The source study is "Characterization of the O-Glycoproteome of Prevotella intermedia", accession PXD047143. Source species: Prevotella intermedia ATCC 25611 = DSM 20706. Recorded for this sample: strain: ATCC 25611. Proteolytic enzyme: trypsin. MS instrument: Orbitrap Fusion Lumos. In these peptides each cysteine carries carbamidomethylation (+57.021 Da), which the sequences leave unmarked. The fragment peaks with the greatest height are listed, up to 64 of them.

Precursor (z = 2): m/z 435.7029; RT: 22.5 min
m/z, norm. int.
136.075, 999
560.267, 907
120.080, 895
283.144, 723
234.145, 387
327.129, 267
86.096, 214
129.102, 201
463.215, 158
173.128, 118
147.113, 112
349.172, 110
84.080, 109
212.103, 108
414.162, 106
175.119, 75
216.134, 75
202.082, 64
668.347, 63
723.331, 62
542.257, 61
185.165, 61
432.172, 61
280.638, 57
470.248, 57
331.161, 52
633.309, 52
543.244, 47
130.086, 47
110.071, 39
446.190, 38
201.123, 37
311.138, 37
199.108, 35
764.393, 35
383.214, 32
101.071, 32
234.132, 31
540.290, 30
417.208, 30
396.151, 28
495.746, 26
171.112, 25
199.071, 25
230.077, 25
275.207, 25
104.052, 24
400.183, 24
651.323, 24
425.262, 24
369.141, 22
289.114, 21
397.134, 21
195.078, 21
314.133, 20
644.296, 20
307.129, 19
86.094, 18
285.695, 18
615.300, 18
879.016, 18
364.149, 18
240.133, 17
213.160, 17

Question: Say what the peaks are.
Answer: 147.113 y1; 234.145 y2; 349.172 y3; 463.215 y4; 560.267 y5; 280.638 y5 2+; 723.331 y6; 311.138 b2; 129.102 y1-H2O; 130.086 y1-NH3; 216.134 y2-H2O; 331.161 y3-H2O; 446.190 y4-NH3; 542.257 y5-H2O; 543.244 y5-NH3; 283.144 a2; 202.082 internal ND-CO; 212.103 internal PN; 230.077 internal ND; 327.129 internal PND; 414.162 internal PNDS; 84.080 immonium K-NH3; 120.080 immonium F; 136.075 immonium Y

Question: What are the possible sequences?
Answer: FYPNDSK [near certain, 99%]

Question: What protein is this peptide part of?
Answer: Dipeptidyl-peptidase (PI172_1995, A0AAD1F7Y0), residues 497 to 503; it is shared, with other genes numbering 3.